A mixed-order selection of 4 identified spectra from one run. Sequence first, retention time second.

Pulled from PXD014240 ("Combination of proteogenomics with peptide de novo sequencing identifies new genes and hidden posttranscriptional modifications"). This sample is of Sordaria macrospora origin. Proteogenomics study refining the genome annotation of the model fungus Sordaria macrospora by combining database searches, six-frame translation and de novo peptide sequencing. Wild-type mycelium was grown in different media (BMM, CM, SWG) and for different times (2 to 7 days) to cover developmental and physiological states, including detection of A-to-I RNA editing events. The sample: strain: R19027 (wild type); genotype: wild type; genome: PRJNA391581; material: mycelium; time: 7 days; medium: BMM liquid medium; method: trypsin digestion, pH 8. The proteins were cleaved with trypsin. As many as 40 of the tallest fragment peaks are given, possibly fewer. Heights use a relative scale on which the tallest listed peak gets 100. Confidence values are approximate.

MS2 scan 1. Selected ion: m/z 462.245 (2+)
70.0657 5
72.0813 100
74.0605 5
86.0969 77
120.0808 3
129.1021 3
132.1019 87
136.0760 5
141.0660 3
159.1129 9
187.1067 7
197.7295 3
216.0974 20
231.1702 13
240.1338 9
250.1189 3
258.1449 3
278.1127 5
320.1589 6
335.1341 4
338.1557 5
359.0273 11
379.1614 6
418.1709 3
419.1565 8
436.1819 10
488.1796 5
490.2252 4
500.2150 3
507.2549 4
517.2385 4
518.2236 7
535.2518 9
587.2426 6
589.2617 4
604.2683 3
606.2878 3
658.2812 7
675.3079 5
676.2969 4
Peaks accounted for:
y1 +L 132.1019
y2 +V 231.1702
b2 +TN 216.0974
b3 +Y 379.1614
b4 +G 436.1819
b5 +V 535.2518
b6 +A 606.2878
b4-H2O 418.1709
b4-NH3 419.1565
b5-H2O 517.2385
b5-NH3 518.2236
b6-NH3 589.2617
b7-H2O 675.3079
b7-NH3 676.2969
a1 74.0605
a5 507.2549
int(SV-CO) 159.1129
int(SV) 187.1067
int(VAS-H2O) 240.1338
int(NY-CO) 250.1189
int(VAS) 258.1449
int(NY) 278.1127
int(YGV) 320.1589
int(NYG) 335.1341
immonium V 72.0813
immonium L/I 86.0969
immonium Y 136.0760
Interpretation: TNYGVASVL
ID confidence: almost certain
Eluted at 58.4 min

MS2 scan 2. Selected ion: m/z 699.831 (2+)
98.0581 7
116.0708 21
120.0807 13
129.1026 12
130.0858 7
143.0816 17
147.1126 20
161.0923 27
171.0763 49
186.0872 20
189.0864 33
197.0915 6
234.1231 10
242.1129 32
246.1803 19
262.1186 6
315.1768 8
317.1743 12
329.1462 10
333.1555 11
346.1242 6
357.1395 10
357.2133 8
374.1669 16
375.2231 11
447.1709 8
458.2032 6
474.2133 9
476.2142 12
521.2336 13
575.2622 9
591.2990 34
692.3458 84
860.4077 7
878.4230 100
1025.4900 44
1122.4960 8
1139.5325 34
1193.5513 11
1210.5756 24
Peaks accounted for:
y1 +K 147.1126
y2 +V 246.1803
y3 +Q[Deamidated] 375.2231
y5 +SE 591.2990
y6 +T 692.3458
y7 +W 878.4230
y8 +F 1025.4900
y9 +N 1139.5325
y10 +A 1210.5756
b2 +ST 189.0864
b4 +AN 374.1669
b5 +F 521.2336
y1-H2O 129.1026
y1-NH3 130.0858
y3-H2O 357.2133
y7-H2O 860.4077
y10-NH3 1193.5513
b2-H2O 171.0763
b3-H2O 242.1129
b4-NH3 357.1395
a2 161.0923
int(AN) 186.0872
int(NF-CO) 234.1231
int(NF) 262.1186
int(ANF) 333.1555
int(SEQ[Deamidated]) 346.1242
int(TSEQ[Deamidated]) 447.1709
immonium F 120.0807
Interpretation: STANFWTSEQ[Deamidated]VK
ID confidence: almost certain
Eluted at 42.1 min

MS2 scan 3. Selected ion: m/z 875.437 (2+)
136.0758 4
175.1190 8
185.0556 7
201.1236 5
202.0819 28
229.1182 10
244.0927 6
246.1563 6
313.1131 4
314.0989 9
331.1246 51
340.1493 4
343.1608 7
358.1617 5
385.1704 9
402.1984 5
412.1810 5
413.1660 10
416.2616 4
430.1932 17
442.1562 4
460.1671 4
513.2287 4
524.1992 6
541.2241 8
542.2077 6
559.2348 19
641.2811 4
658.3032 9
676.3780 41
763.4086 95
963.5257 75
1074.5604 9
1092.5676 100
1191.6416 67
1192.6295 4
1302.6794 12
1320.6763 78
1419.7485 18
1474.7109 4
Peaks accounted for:
y1 +R 175.1190
y2 +A 246.1563
y4 +GL 416.2616
y6 +PY 676.3780
y7 +S 763.4086
y9 +SI 963.5257
y10 +E 1092.5676
y11 +V 1191.6416
y12 +E 1320.6763
y13 +V 1419.7485
b2 +SN 202.0819
b3 +E 331.1246
b4 +V 430.1932
b5 +E 559.2348
b6 +V 658.3032
y10-H2O 1074.5604
y12-H2O 1302.6794
b2-NH3 185.0556
b3-H2O 313.1131
b3-NH3 314.0989
b4-H2O 412.1810
b4-NH3 413.1660
b5-H2O 541.2241
b5-NH3 542.2077
b6-NH3 641.2811
a4 402.1984
int(SI) 201.1236
int(EV) 229.1182
int(NE) 244.0927
int(EVE-H2O) 340.1493
int(NEV) 343.1608
int(EVE) 358.1617
immonium Y 136.0758
Interpretation: SNEVEVESISPYGLAR
ID confidence: almost certain
Eluted at 56.9 min

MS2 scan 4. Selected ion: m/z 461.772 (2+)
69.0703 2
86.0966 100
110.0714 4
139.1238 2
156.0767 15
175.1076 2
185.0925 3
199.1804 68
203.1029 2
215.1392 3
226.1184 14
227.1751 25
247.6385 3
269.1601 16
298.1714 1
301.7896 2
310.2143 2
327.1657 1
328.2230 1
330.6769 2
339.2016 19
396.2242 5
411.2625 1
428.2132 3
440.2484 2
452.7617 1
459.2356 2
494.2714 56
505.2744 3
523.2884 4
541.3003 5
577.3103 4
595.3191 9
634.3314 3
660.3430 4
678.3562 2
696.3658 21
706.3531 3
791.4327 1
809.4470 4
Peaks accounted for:
y1 +H 156.0767
y2 +L 269.1601
y4 +PQ 494.2714
y4++ 247.6385
y5 +T 595.3191
y6 +T 696.3658
y7 +L 809.4470
b2 +IL 227.1751
b3 +T 328.2230
y5-H2O 577.3103
y6-H2O 678.3562
y7-H2O 791.4327
y7-H2O++ 396.2242
b3-H2O 310.2143
b4-H2O 411.2625
a2 199.1804
p-H2O++ 452.7617
int(TT-CO) 175.1076
int(TT-H2O) 185.0925
int(TT) 203.1029
int(LT) 215.1392
int(PQ) 226.1184
int(TPQ) 327.1657
int(PQL) 339.2016
int(TTPQ) 428.2132
int(TPQL) 440.2484
immonium L/I 86.0966
immonium H 110.0714
Interpretation: ILTTPQLH
ID confidence: almost certain
Eluted at 34.4 min